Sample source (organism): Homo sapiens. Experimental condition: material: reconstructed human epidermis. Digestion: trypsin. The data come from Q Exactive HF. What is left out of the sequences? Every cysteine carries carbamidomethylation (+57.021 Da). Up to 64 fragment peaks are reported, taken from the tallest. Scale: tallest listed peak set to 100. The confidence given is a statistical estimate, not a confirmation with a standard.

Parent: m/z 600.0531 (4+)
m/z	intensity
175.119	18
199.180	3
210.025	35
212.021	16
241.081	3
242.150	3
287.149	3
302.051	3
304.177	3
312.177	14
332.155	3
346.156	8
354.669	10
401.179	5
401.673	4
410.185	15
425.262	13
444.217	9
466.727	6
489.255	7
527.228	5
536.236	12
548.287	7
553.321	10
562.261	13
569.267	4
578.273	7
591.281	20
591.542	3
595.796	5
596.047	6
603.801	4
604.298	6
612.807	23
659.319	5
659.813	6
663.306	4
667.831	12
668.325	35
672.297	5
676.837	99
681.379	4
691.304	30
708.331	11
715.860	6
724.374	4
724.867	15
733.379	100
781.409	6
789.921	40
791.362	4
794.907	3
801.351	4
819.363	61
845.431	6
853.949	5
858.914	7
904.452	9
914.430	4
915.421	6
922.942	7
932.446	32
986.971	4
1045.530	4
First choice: FREEEQLLQEREEQQLHR (0.99)
Calculated monoisotopic mass: 2396.1833 Da
Precursor mass error: +0.0 ppm
Backbone bonds with an ion: 13 of 17
Species: Homo sapiens
Precursor neutral mass: 2396.183 Da
Order not fixed by the main ion series: F1-R2, R11-E13
Fragment annotation: 733.379 y11++, 676.837 y10++, 819.363 b6, 789.921 y12++, 668.325 y10-NH3++, 932.446 b7, 691.304 b5, 612.807 y9++, 175.119 y1, 410.185 b6++, 724.867 y11-NH3++, 312.177 y2, 562.261 b4, 425.262 y3, 667.831 y10-H2O++, 553.321 y4, 904.452 a7, 346.156 b5++, 858.914 b13++, 548.287 y8++, 922.942 b14++, 489.255 y11+++, 604.298 y9-NH3++, 596.047 precursor-NH3++++ 13C, 781.409 y12-NH3++, 845.431 y13-NH3++, 466.727 b7++, 915.421 b7-NH3, 595.796 precursor-NH3++++, 853.949 y13++, 401.179 b6-H2O++, 681.379 y5, 1045.530 b8, 603.801 y9-H2O++, 724.374 y11-H2O++, 914.430 b7-H2O, 401.673 b6-NH3++, 791.362 a6, 801.351 b6-H2O, 663.306 a5, 986.971 b15++, 242.150 int(QL), 287.149 b2-NH3, 304.177 b2